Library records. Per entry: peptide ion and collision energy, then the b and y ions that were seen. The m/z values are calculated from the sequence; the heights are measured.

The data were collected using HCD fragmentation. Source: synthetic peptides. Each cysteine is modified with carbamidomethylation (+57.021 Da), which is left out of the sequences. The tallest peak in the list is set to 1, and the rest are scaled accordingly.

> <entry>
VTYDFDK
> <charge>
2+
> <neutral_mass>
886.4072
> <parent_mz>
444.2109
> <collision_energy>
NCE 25
#mz;Height;Ion
147.113;0.028;y1
201.123;0.305;b2
262.140;0.060;y2
344.153;0.025;y5^2
394.677;0.043;y6^2
409.208;0.135;y3
479.214;0.006;b4
524.235;0.148;y4
687.298;1.000;y5
788.346;0.784;y6

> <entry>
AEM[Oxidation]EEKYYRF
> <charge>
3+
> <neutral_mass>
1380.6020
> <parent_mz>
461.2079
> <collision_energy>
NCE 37
#mz;Height;Ion
166.086;0.025;y1
201.087;0.152;b2
322.187;0.139;y2
324.661;0.015;y4^2
348.122;0.027;b3
388.708;0.057;y5^2
453.229;0.033;y6^2
485.251;0.537;y3
517.751;0.071;y7^2
591.268;0.088;y8^2
648.314;1.000;y4
655.790;0.015;y9^2
776.409;0.420;y5
905.452;0.321;y6
1034.494;0.217;y7

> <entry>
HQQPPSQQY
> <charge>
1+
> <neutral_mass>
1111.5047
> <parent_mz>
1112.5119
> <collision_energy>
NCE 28
#mz;Height;Ion
394.183;0.034;b3
622.283;0.039;y5
719.336;1.000;y6
803.379;0.072;b7
847.394;0.109;y7
931.438;0.074;b8
975.453;0.051;y8